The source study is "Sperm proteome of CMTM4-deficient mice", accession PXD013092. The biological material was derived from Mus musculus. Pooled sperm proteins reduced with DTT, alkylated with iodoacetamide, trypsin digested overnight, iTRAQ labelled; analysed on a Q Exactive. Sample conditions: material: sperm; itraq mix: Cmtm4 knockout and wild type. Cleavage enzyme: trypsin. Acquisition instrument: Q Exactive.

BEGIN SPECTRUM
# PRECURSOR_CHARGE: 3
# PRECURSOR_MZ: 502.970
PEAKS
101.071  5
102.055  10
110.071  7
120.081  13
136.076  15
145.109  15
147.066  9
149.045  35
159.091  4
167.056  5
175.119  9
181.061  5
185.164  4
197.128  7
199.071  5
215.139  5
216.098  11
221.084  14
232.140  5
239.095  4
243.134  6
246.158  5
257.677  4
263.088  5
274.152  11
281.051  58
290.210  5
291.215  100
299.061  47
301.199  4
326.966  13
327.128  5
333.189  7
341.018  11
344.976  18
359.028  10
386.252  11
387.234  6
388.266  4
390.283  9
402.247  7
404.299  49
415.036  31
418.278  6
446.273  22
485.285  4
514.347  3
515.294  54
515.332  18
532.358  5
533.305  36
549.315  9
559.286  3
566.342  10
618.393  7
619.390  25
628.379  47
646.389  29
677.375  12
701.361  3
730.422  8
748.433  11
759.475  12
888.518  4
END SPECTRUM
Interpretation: (+144.10)-STLSLLESQIK(+144.10)
Reliability: 99%
Chemical formula: C61[13C]6H119N15[15N]2O21 | Intensity explained: 54% | Organism: Mus musculus
Annotated peaks:
101.071  imm. Q
102.055  imm. E
145.109  tag ion
197.128  internal TL-H2O
215.139  internal TL
216.098  internal SQ
232.140  b1
243.134  internal LE
291.215  y1
333.189  b2
404.299  y2
418.278  a3
446.273  b3
514.347  y3-H2O
515.294  b4-H2O
515.332  y3-NH3
532.358  y3
533.305  b4
618.393  a5
619.390  y4
628.379  b5-H2O
646.389  b5
730.422  y5-H2O
748.433  y5
759.475  b6
888.518  b7